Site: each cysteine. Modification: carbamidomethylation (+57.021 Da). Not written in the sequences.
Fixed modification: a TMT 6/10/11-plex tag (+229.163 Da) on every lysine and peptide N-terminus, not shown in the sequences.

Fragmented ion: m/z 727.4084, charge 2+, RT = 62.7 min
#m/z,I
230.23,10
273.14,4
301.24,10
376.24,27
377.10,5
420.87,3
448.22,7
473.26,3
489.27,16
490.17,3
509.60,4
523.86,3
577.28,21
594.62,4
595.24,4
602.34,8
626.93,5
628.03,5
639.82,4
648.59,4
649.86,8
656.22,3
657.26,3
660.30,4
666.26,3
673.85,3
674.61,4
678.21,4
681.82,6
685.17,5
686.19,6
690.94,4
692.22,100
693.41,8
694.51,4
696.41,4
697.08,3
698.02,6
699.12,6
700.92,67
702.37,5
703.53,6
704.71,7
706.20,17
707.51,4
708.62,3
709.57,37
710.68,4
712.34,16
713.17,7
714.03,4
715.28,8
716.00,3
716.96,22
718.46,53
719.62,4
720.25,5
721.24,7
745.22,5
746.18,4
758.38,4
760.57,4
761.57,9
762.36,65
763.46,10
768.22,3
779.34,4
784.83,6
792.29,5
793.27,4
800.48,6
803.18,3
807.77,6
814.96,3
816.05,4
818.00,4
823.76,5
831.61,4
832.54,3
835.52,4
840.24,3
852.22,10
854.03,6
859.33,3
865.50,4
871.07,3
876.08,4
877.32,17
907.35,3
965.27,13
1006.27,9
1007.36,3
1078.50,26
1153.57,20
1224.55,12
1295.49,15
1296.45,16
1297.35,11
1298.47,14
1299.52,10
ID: AFEDCILK, 99%
Molecular formula: C60[13C]8H110N12[15N]2O18S; Precursor mass error: -2.1 ppm; Matched intensity: 44%; Bond coverage: 7 of 7; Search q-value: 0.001; Protein: Ectonucleoside triphosphate diphosphohydrolase 3 (Entpd3, Q8BFW6); Position in protein: 112-119; Organism: Mus musculus; Order not shown by the fragments: none
Assignments: a1 at 273.14; b1 at 301.24; y1 at 376.24; y1 13C at 377.10; b2 at 448.22; y2 at 489.27; y2 13C at 490.17; b3 at 577.28; y3 at 602.34; b4 at 692.22; b4 13C at 693.41; prec-H2O²⁺ at 718.46; y4 at 762.36; y4 13C at 763.46; b5 at 852.22; y5-H2O at 859.33; y5 at 877.32; b6 at 965.27; b7 at 1078.50; y7 at 1153.57

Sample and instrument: The sample comes from Mus musculus. The proteins were cleaved with trypsin. Dissociation method: CID. Fragment masses are of low resolution, good to about 0.5 m/z.